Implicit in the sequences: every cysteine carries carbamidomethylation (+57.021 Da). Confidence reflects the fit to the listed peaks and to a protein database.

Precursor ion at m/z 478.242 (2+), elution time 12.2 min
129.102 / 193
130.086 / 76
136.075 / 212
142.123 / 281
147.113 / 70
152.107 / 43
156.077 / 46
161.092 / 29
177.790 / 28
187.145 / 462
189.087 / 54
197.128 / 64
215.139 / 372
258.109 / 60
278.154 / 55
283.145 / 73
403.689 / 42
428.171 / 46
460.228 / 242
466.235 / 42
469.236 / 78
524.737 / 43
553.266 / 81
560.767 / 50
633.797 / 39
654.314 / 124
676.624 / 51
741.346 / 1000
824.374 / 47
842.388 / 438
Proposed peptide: ITSTSSTMK
Confidence in the match: 99%
Mods: none | Molecular formula: C38H70N10O16S | Calculated mass: 954.4692 Da | Backbone bonds with an ion: 7 of 8 | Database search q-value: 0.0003 | Protein match: MRH domain-containing protein (DDB_G0275195, Q553Z2) | Location: 241-249 | Protein's organism: Dictyostelium discoideum | Measured neutral mass: 954.469 Da | Order not fixed by the main ion series: S6-T7
Interpreted peaks:
129.102	y1-H2O
130.086	y1-NH3
147.113	y1
161.092	TS-CO internal
187.145	a2
189.087	TS internal
197.128	b2-H2O
215.139	b2
278.154	y2
466.235	y4
469.236	parent-H2O++
553.266	y5
654.314	y6
741.346	y7
842.388	y8

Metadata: Organism: Dictyostelium discoideum. Sample details: strain: AX3; genotype: wild type; treatment: immunoprecipitation with anti-O-Ser-fucose antibody; extract: anti-FOS immunoprecipitate. Digestion of the proteins employed trypsin. Fragmentation was carried out by HCD, with Q Exactive Plus as the instrument.